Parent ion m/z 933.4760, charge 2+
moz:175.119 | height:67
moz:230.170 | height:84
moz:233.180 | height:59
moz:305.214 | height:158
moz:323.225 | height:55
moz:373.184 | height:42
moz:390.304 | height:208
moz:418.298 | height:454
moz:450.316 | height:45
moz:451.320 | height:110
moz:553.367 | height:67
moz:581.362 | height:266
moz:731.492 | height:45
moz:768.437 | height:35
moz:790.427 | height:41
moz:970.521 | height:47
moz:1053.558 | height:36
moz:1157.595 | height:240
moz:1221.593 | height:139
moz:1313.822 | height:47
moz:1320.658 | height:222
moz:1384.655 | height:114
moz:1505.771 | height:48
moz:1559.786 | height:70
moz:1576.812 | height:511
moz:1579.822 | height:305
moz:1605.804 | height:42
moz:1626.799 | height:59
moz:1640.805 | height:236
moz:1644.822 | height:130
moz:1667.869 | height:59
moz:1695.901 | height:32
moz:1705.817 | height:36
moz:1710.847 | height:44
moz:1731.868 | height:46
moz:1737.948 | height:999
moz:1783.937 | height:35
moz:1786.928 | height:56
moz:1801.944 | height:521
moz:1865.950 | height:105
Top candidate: (tmtpro)-IYPYEM(ox)LM(ox)VTNR (confidence 90%)
Modifications: a TMTpro tag on the N-terminus, oxidation on M6 and oxidation on M8
Molecular formula: C77[13C]7H133N17[15N]2O24S2
Precursor mass error: -0.7 ppm
Share of listed intensity explained: 30%
Bond coverage: 4 of 11
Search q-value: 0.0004
From protein: Dematin (DMTN, A0A9F5N100)
Protein positions: 353-364
Species: Python bivittatus
Fragment annotation: y1 = 175.119, b1 = 418.298, b2 = 581.362, b5 = 970.521, y3-NH3 = 373.184, y10-CH4SO = 1221.593, y11-CH4SO = 1384.655, b6-CH4SO = 1053.558, b10-H2O = 1559.786, a1 = 390.304, a2 = 553.367, parent = 1865.950, tag ion = 305.214

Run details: The sample is from Python bivittatus. Recorded for this sample: material: heart ventricle tissue; mixed: pooled feeding timepoints (TMT multiplex). The digesting enzyme was trypsin. The mass spectrometer used for acquisition was Q Exactive HF-X. Fragment m/z values are singly charged equivalents where a charge could be assigned, and as recorded otherwise.